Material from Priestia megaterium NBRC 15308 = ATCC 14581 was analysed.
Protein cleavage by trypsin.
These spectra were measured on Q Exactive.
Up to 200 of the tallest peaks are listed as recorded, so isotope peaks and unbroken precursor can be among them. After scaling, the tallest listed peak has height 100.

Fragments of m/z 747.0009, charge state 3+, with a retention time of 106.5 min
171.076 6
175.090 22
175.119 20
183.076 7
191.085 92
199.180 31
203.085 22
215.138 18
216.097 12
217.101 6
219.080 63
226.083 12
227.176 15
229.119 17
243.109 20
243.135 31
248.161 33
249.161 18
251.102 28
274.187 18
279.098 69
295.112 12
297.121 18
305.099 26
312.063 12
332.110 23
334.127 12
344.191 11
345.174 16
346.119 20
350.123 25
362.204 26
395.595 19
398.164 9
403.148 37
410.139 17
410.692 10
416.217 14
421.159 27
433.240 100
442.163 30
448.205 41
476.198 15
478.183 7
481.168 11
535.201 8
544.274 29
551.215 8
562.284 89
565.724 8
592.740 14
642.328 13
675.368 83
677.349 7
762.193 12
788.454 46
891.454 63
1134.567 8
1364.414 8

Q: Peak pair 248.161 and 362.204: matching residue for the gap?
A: Here the gap is 114.043, a match for asparagine (N) with its residue mass of 114.043.

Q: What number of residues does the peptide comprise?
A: The peptide has 19 residues.

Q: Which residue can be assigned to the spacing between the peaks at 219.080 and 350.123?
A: For a gap of 131.043, the match is methionine (M), with residue mass 131.040.

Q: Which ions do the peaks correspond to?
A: 248.161: y2, 362.204: y3, 433.240: y4, 562.284: y5, 675.368: y6, 788.454: y7, 891.454: y8, 219.080: b2, 350.123: b3, 421.159: b4, 344.191: y3-H2O, 345.174: y3-NH3, 416.217: y4-NH3, 544.274: y5-H2O, 332.110: b3-H2O, 403.148: b4-H2O, 191.085: a2, 175.090: int. MA-CO, 199.180: int. LI-CO, 203.085: int. MA, 215.138: int. IE-CO, 216.097: int. NT, 217.101: int. CL, 227.176: int. LI, 243.109: int. NQ, 243.135: int. IE, 251.102: int. YD-CO, 279.098: int. YD, 295.112: int. MY, 334.127: int. MMA, 346.119: int. NQC, 410.139: int. MYD, 442.163: int. YDY

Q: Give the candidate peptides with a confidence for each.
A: SMMAMYDYINQCLIEANTK - 99%

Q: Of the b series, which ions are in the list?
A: b2, b3 and b4.

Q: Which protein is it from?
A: Flagellar secretion chaperone FliS (C3744_13885, A0A3D8X2C0), residues 77 to 95; it is shared, with other genes numbering 1.